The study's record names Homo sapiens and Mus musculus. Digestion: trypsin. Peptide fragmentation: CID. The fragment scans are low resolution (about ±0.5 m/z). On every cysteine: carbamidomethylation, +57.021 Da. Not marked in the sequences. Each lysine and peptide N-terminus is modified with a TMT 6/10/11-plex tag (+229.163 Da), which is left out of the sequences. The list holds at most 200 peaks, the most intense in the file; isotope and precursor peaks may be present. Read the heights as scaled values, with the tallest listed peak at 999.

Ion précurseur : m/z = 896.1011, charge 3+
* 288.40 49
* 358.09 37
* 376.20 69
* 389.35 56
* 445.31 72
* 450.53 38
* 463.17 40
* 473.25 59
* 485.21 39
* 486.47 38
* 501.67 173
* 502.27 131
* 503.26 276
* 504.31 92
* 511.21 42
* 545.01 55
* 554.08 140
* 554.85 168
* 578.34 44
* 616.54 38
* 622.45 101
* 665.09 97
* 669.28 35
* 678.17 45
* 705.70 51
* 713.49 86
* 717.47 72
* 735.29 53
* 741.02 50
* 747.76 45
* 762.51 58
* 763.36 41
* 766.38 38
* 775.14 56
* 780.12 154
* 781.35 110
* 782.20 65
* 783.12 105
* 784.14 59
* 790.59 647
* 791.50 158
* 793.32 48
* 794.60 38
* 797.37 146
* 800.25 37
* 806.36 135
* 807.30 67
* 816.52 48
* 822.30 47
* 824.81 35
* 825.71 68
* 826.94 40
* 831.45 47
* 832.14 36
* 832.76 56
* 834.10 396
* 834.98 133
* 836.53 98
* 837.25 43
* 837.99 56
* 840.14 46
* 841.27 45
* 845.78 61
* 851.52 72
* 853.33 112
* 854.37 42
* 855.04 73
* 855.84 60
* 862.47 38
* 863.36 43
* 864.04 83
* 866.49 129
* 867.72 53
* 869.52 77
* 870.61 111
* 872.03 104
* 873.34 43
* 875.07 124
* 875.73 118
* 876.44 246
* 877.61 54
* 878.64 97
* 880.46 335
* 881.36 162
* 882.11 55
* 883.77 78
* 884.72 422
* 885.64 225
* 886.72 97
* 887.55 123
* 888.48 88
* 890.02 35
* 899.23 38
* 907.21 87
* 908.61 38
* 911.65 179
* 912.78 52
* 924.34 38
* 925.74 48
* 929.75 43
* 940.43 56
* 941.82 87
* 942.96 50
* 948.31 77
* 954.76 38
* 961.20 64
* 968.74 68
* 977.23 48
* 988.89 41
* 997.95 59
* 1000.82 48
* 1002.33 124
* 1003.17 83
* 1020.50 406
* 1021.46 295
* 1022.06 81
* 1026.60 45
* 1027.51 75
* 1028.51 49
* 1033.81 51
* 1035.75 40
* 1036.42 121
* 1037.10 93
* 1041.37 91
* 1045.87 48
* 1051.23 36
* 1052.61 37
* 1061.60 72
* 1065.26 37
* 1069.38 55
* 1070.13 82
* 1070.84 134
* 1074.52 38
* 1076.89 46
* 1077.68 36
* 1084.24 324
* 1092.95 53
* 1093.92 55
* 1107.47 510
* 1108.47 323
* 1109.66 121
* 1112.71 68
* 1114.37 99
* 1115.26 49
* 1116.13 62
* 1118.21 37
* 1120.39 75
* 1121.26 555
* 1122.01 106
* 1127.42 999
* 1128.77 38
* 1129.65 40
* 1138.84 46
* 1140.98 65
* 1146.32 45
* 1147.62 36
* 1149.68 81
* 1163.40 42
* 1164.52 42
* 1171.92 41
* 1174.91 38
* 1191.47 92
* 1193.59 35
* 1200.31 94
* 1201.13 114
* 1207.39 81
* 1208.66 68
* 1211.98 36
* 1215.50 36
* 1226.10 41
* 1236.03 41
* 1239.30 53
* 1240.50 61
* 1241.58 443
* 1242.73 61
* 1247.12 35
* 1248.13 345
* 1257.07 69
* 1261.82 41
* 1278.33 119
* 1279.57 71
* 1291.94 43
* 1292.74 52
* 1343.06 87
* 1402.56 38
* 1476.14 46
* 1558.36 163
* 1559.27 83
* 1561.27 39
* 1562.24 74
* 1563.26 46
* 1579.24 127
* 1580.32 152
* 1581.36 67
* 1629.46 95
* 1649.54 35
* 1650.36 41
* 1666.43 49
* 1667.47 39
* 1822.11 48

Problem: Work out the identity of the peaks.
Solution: 389.35 y(3), 503.26 y(4), 504.31 y(4) isotope, 713.49 y(12)(2+), 735.29 b(4), 790.59 y(14)(2+), 806.36 b(5), 807.30 b(5) isotope, 831.45 y(7), 834.10 y(15)(2+), 864.04 b(14)(2+), 1020.50 b(7), 1021.46 b(7) isotope, 1036.42 b(17)(2+), 1107.47 b(8), 1108.47 b(8) isotope, 1149.68 b(19)(2+), 1200.31 b(20)(2+), 1207.39 y(10)

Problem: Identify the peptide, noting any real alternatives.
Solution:
1) TCMIATISPGM[Oxidation]ASCENTLNTLR [99%]